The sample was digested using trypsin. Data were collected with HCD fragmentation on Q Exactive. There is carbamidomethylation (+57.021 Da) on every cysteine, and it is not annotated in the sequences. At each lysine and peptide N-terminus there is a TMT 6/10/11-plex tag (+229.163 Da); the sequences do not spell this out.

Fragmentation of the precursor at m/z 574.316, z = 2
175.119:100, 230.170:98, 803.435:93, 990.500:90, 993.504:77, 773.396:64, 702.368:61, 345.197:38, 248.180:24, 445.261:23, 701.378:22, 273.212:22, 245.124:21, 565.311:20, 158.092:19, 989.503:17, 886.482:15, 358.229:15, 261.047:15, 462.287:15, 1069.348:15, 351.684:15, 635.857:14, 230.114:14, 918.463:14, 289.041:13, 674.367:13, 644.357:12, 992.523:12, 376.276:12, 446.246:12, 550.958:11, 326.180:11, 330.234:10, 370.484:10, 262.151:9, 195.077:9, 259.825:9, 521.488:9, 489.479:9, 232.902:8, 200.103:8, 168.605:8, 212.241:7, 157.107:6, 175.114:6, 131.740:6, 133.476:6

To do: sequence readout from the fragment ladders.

For precursor m/z 574.316 and charge 2+: neutral mass 1146.617 Da.

y ions, from the C-terminus, starting at water plus a proton (19.018):
y1 175.119: +156.101 = R
y2 262.151: +87.032 = S
y? 803.435: +541.284 = residues left unassigned
From the final y ion to the whole peptide (MH+): 344.19 = D with the terminal +229.16

b series, N-terminal end first, starting from the mass of a proton (1.007):
b1 345.197: +344.190 = D with the terminal +229.16
b2 446.246: +101.049 = T
b4 702.368: +256.122 = a mass that would fit Q + Q
b5 773.396: +71.028 = A
b6 886.482: +113.086 = L/I
MH+ minus water minus the last b ion: 243.13 = possibly R + S (order not shown)

Sequence with mass gaps: DT[gap 256.122]ALSR. L stands for leucine or isoleucine, which have the same mass.

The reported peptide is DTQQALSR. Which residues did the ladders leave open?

256.122: QQ, 256.117 by calculation
Its calculated mass is 1146.620 Da, and the precursor gives 1146.617.

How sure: 98%
Fragment assignments: 157.11: y1-18, 158.09: y1-17, 175.12: y1, 230.17: tag ion, 245.12: y2-17, 262.15: y2, 345.20: b1, 446.25: b2, 565.31: prec-18^2, 674.37: a4, 702.37: b4, 773.40: b5, 803.44: y7, 886.48: b6